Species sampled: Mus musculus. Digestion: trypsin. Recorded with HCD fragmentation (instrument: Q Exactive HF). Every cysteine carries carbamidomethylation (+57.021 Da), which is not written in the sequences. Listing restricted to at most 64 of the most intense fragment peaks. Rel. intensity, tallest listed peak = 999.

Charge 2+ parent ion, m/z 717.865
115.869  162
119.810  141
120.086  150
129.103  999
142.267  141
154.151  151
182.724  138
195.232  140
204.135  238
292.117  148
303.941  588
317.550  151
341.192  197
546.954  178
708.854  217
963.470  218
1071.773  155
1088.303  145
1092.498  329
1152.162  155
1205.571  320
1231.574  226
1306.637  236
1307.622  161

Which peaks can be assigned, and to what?
y1-H2O: 129.103
y2: 204.135
y3: 341.192
prec-H2O^2: 708.854
y8: 963.470
y9: 1092.498
y10: 1205.571
b10: 1231.574
y11: 1306.637

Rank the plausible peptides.
#1 KTLEETQTYHGK: very strong

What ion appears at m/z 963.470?
m/z 963.470 is identified as y8, representing the last 8 residues (ETQTYHGK), charge 1+.